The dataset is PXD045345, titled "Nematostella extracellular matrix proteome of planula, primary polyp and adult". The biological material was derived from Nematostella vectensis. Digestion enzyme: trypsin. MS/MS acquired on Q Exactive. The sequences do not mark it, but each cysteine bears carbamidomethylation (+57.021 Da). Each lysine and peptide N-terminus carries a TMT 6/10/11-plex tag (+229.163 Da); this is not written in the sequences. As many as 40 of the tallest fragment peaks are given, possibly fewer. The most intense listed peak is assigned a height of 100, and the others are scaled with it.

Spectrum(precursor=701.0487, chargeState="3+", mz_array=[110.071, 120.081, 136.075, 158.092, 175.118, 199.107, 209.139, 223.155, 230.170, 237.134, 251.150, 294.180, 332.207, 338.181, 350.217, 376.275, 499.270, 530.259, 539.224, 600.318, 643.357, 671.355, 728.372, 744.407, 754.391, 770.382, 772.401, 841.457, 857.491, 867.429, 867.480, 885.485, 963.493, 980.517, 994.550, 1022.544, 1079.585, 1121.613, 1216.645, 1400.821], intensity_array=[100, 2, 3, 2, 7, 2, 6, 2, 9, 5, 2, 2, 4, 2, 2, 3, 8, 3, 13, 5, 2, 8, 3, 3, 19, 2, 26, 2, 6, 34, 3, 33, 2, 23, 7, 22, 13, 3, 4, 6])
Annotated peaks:
110.071 → immonium H
136.075 → immonium Y
158.092 → y1-NH3
175.118 → y1
199.107 → int PT
209.139 → int HV-CO
223.155 → int LH-CO
230.170 → tag ion
237.134 → int HV
251.150 → int LH
338.181 → y2
350.217 → int LHV
499.270 → b3
530.259 → int PTLW[+31.9898]
539.224 → y3-NH3
600.318 → b4
643.357 → a5
671.355 → b5
744.407 → a6
754.391 → b6-H2O
770.382 → y5
772.401 → b6
857.491 → a7
867.429 → y6
867.480 → b7-H2O
885.485 → b7
963.493 → y7-NH3
980.517 → y7
994.550 → a8
1022.544 → b8
1079.585 → y8
1121.613 → b9
1216.645 → y9
Plausible peptides:
- GPDTATLHVLPTLW[+31.9898]YR (prob. 90%)
Precursor error: +1.7 ppm; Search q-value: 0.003; Residues the ladder does not order: G1-D3, T12-W14